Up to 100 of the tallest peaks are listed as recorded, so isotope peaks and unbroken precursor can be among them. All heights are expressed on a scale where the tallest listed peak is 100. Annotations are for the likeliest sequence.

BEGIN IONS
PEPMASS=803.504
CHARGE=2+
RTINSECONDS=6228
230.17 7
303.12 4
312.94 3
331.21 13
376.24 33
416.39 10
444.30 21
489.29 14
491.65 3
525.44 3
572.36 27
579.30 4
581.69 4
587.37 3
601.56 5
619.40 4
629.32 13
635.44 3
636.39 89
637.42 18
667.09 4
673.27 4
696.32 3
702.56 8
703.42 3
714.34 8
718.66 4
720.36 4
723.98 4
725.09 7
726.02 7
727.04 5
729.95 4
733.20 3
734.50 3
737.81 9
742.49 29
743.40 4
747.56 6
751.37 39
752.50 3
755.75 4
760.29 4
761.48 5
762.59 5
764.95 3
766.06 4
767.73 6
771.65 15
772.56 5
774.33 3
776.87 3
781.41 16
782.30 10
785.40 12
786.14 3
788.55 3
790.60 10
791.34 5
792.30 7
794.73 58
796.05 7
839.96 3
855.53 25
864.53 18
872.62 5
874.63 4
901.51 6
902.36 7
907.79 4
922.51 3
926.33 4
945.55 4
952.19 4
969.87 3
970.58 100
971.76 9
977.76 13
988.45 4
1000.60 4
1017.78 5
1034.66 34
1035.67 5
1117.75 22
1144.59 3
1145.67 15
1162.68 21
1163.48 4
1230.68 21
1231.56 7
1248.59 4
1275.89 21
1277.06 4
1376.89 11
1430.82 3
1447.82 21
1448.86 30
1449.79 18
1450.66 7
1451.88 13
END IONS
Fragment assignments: 376.24 y1 +K[TMT6plex], 636.39 y3 +FI, 751.37 y4 +D, 864.53 y5 +I, 977.76 y6 +L, 1034.66 y7 +G, 1162.68 y8 +Q, 1275.89 y9 +I, 331.21 b1 +[TMT6plex]-T, 444.30 b2 +I, 572.36 b3 +Q, 629.32 b4 +G, 742.49 b5 +L, 855.53 b6 +I, 970.58 b7 +D, 1117.75 b8 +F, 1230.68 b9 +I, 619.40 y3-NH3, 734.50 y4-NH3, 1144.59 y8-H2O, 1145.67 y8-NH3, 303.12 a1, 416.39 a2, 489.29 y2 or y6 2+, 794.73 prec-H2O 2+, 637.42 y3 iso1, 743.40 b5 iso1, 752.50 y4 iso1, 971.76 b7 iso1, 1035.67 y7 iso1, 1163.48 y8 iso1, 1231.56 b9 iso1, 1277.06 y9 iso1
Best candidate: [TMT6plex]-TIQGLIDFIK[TMT6plex] (99%)
Mods: a TMT 6/10/11-plex tag on the N-terminus and a TMT 6/10/11-plex tag on K10
Chemical formula: C70[13C]8H130N14[15N]2O19
Theoretical neutral mass: 1604.9907 Da
Explained intensity: 63%
Species: Homo sapiens
Neutral mass: 1604.993 Da
Stretches of unproven order: none

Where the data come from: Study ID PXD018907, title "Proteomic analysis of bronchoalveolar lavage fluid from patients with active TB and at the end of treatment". The biological material was derived from Homo sapiens. Conditions of this sample: material: bronchoalveolar lavage fluid supernatant; mixed groups: active TB pretreatment and end of treatment in one TMT set; extract: albumin and IgG depleted, C18 StageTip fractionated peptides; fraction: fraction 9. Digestion of the proteins employed trypsin. How were the spectra acquired? On Orbitrap Fusion Lumos, using CID. Fragment masses are of low resolution, good to about 0.5 m/z.